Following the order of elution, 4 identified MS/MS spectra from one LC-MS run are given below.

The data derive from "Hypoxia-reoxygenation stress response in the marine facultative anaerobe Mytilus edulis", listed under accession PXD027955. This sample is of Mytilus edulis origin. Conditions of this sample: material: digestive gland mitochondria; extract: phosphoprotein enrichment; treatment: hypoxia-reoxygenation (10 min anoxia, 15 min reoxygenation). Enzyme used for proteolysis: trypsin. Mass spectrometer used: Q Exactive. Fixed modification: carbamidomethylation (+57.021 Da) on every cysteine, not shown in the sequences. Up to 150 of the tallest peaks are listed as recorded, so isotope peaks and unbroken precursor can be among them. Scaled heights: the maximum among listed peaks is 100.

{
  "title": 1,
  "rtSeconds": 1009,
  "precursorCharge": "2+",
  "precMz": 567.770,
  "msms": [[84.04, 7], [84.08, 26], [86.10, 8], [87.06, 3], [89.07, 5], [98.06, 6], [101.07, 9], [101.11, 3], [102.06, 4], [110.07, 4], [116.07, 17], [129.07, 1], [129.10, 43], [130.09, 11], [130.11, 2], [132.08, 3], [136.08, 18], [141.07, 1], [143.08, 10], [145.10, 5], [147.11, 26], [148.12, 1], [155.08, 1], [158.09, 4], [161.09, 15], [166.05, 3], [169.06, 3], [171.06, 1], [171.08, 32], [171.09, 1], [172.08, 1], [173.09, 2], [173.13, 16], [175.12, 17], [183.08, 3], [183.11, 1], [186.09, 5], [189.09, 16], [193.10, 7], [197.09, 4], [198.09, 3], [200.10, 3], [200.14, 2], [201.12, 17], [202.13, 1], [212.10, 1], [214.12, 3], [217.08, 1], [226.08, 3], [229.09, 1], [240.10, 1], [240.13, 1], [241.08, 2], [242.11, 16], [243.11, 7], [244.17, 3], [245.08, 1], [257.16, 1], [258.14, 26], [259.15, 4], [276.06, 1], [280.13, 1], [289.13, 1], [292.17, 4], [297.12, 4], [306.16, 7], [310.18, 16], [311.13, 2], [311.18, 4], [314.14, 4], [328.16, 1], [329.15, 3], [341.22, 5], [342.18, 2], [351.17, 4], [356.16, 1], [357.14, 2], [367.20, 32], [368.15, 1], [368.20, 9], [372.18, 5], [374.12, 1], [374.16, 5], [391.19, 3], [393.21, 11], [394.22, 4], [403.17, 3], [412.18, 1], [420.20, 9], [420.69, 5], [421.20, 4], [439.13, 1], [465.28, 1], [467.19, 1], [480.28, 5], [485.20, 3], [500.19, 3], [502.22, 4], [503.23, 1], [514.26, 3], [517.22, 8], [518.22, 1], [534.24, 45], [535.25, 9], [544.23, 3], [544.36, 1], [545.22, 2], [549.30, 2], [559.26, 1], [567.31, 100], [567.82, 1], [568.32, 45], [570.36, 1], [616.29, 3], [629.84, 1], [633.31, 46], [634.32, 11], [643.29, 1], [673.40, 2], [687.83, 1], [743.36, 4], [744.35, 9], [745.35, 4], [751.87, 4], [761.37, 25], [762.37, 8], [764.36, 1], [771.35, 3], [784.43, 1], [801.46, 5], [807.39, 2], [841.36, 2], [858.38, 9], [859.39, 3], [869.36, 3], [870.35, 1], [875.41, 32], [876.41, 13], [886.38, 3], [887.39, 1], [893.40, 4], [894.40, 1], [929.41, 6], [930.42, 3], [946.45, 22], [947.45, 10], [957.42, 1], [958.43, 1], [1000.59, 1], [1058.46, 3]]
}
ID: STANQVNNMR - 99%
Calculated monoisotopic mass: 1133.5248 Da
Share of listed intensity explained: 41%
Fragment matches:
y5	633.31
y4	534.24
b2-H2O	171.08
y7	875.41
y6	761.37
y8	946.45
y1	175.12
b2	189.09
b3-H2O	242.11
a2	161.09
y7 isotope	876.41
y5 isotope	634.32
y8 isotope	947.45
y6-NH3	744.35
y4 isotope	535.25
y3	420.20
immonium Q	101.07
y7-NH3	858.38
y6 isotope	762.37
y4-NH3	517.22
immonium Q-NH3	84.04
internal NQ	243.11
y2	306.16
internal AN	186.09
b4	374.16
internal TA-CO	145.10
internal ANQ	314.14
b5	502.22
y1-NH3	158.09
y6-NH3 isotope	745.35
b5-NH3	485.20
immonium N	87.06
y3-NH3	403.17
internal VN	214.12
y5-NH3	616.29
y7-NH3 isotope	859.39
b4-NH3	357.14
internal NQV	342.18
internal TA	173.09
internal NN	229.09
internal TA-H2O	155.08
b2-H2O isotope	172.08
y2-NH3	289.13
b4-H2O	356.16
b5 isotope	503.23
y4-NH3 isotope	518.22
internal VNN	328.16

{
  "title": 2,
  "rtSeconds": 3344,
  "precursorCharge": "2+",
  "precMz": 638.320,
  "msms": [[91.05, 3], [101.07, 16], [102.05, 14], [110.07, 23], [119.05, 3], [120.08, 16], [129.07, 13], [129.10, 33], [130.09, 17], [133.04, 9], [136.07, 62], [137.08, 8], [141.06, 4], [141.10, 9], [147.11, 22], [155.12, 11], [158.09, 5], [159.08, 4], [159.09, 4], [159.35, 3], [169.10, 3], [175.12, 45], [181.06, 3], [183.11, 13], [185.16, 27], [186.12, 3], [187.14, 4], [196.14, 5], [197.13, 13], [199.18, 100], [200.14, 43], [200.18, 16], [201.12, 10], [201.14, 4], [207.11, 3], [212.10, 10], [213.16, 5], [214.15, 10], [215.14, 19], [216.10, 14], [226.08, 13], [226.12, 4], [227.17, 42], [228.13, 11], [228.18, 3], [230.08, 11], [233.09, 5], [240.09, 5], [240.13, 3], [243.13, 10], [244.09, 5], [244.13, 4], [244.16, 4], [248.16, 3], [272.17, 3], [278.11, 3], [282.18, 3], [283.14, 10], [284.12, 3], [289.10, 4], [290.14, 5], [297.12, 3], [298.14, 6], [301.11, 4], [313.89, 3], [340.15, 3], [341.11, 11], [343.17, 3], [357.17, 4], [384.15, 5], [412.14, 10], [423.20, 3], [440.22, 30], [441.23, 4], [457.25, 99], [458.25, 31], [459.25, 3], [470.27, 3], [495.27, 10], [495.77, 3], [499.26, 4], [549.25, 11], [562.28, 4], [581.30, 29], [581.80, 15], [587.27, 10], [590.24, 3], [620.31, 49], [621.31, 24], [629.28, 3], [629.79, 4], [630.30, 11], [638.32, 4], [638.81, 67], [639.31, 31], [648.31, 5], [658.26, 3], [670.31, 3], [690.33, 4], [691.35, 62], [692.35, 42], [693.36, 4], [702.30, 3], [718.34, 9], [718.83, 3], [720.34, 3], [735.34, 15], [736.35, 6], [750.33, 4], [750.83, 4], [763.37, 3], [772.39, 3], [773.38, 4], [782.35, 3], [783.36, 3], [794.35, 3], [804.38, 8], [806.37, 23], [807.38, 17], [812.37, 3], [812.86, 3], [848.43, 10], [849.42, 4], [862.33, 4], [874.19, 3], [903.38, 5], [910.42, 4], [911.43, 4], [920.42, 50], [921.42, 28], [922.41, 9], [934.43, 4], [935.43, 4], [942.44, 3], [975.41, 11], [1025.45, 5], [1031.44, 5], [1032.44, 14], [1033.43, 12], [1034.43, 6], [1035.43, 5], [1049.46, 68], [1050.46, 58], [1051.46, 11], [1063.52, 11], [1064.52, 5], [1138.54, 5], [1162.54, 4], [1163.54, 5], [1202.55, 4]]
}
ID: LLENDAYPNAR - 99%
Calculated monoisotopic mass: 1274.6255 Da
Share of listed intensity explained: 54%
Fragment matches:
a2	199.18
y4	457.25
y9	1049.46
immonium Y	136.07
y6	691.35
y9 isotope	1050.46
y8	920.42
y5	620.31
y1	175.12
y6 isotope	692.35
b2	227.17
y4 isotope	458.25
y4-NH3	440.22
y8 isotope	921.42
y5 isotope	621.31
y7	806.37
internal LE-CO	215.14
y7 isotope	807.38
a2 isotope	200.18
immonium E	102.05
internal EN-CO	216.10
y9-NH3	1032.44
internal EN-H2O	226.08
internal ND	230.08
y9 2nd isotope	1051.46
internal LE	243.13
internal PN	212.10
internal PNA	283.14
immonium Y isotope	137.08
y9-H2O	1031.44
internal EN	244.09
y10 isotope	1163.54
y1-NH3	158.09
internal NDA	301.11
y4-NH3 isotope	441.23
internal LEN	357.17
prec++	638.32
internal LE isotope	244.13
y10	1162.54
b2 isotope	228.18
y3-NH3	343.17
y4 2nd isotope	459.25

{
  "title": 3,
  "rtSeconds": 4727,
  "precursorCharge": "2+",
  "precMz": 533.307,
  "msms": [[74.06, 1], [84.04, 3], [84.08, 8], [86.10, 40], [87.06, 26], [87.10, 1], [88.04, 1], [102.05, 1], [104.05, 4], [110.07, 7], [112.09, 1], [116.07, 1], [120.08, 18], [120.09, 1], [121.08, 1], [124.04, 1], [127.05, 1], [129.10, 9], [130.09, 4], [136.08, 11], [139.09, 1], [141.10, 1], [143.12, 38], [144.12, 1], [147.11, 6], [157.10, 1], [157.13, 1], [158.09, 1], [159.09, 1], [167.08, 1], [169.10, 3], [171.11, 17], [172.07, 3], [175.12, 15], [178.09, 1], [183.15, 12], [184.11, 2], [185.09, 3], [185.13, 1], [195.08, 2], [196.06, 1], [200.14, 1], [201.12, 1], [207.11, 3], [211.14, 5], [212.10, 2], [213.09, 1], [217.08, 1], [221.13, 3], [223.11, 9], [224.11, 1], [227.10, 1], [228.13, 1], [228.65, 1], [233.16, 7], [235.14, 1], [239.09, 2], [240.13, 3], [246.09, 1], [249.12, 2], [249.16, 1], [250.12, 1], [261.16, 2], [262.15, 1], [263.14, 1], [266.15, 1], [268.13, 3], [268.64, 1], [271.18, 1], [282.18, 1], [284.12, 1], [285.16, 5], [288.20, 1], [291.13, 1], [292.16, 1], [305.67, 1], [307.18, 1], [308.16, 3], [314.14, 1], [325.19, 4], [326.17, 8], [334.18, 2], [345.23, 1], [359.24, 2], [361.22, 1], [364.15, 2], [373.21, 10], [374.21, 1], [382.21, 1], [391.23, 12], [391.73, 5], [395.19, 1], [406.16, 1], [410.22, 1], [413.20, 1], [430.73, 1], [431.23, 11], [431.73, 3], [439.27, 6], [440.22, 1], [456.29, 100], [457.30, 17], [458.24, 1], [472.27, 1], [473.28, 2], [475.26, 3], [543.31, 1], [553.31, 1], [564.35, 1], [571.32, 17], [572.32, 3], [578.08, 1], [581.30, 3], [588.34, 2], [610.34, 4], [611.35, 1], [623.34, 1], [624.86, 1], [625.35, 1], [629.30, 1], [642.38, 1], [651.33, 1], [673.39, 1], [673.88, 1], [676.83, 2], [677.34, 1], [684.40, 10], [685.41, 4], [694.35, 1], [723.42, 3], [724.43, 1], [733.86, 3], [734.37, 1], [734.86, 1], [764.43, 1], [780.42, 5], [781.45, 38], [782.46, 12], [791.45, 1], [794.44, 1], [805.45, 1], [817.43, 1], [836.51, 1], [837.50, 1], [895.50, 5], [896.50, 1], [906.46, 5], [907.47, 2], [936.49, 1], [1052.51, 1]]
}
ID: GLNPLDPAIR - 99%
Calculated monoisotopic mass: 1064.5978 Da
Share of listed intensity explained: 65%
Fragment matches:
y4	456.29
immonium L/I	86.10
y7	781.45
a2	143.12
immonium N	87.06
b2	171.11
y5	571.32
y4 isotope	457.30
y1	175.12
y7 isotope	782.46
y7++	391.23
internal PL-CO	183.15
y6	684.40
internal PLD	326.17
y4-NH3	439.27
b3	285.16
y7++ isotope	391.73
internal PL	211.14
y8	895.50
y6 isotope	685.41
internal LNP	325.19
y5 isotope	572.32
b3-NH3	268.13
internal DP-CO	185.09
internal PA	169.10
internal NP-CO	184.11
y3	359.24
internal NP	212.10
internal AI-CO	157.13
y8 isotope	896.50
internal NPLD	440.22
internal DPA	284.12
y2	288.20
y7-NH3	764.43
internal PA-CO	141.10
internal LN	228.13
y1-NH3	158.09
a2 isotope	144.12
immonium D	88.04
internal PAI	282.18
internal DP	213.09
y5-H2O	553.31
y2-NH3	271.18
immonium R-NH3	112.09
immonium L/I isotope	87.10
b4	382.21
internal LN-CO	200.14
internal AI	185.13

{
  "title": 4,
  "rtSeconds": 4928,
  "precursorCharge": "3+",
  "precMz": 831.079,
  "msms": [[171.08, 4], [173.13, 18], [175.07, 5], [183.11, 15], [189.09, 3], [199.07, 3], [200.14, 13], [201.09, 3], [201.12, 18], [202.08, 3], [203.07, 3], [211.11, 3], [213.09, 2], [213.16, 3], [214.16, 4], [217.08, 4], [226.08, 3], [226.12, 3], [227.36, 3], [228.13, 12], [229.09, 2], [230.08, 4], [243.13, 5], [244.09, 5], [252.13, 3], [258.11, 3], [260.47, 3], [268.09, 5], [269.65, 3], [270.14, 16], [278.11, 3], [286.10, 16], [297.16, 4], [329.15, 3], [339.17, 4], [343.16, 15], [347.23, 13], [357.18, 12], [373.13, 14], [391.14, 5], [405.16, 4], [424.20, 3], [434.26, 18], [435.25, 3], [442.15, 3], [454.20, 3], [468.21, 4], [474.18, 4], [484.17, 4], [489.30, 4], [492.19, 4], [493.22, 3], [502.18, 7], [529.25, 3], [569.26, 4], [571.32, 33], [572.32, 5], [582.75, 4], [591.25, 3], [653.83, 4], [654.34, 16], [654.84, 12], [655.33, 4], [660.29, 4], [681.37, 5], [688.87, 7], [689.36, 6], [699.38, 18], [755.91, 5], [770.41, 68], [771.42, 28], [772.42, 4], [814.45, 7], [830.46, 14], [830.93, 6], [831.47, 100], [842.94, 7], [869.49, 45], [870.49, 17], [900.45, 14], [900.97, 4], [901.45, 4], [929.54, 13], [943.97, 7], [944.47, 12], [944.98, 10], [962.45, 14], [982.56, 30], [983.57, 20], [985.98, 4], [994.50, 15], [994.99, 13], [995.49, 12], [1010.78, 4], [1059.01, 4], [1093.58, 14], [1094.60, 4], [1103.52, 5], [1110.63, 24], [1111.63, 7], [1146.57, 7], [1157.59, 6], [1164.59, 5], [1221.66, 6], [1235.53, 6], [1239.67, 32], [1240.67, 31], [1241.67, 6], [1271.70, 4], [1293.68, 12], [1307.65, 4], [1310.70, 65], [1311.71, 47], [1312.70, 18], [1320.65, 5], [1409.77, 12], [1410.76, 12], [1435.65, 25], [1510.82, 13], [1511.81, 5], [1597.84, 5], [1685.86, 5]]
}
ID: LSSSETSDSSTVAEQLVAQHSSIK - 99%
Calculated monoisotopic mass: 2490.2086 Da
Share of listed intensity explained: 61%
Fragment matches:
y7	770.41
y12	1310.70
y12 isotope	1311.71
y8	869.49
y5	571.32
y11	1239.67
y11 isotope	1240.67
y9	982.56
y7 isotope	771.42
y10	1110.63
y9 isotope	983.57
y4	434.26
b2	201.12
y12 2nd isotope	1312.70
y6	699.38
a2	173.13
y8 isotope	870.49
b3-H2O	270.14
y19++	994.50
b2-H2O	183.11
y17++	900.45
y19++ isotope	994.99
y3	347.23
y14	1510.82
b4-H2O	357.18
y18++ isotope	944.47
y19++ 2nd isotope	995.49
y13 isotope	1410.76
y13	1409.77
y12-NH3	1293.68
y16++	842.94
y18++	943.97
y10 isotope	1111.63
y11 2nd isotope	1241.67
y11-H2O	1221.66
y5 isotope	572.32
y15	1597.84
internal SSSE	391.14
y14++	755.91
internal SS	175.07
y6-H2O	681.37
y7 2nd isotope	772.42
y20++	1059.01
y19-NH3++	985.98
internal SE	217.08
internal SSET	405.16
internal TS-H2O	171.08
internal AQHS	424.20
internal SE-H2O	199.07
internal AEQ	329.15
internal EQ	258.11
internal SD	203.07
internal AE	201.09
internal LV	213.16
internal TS	189.09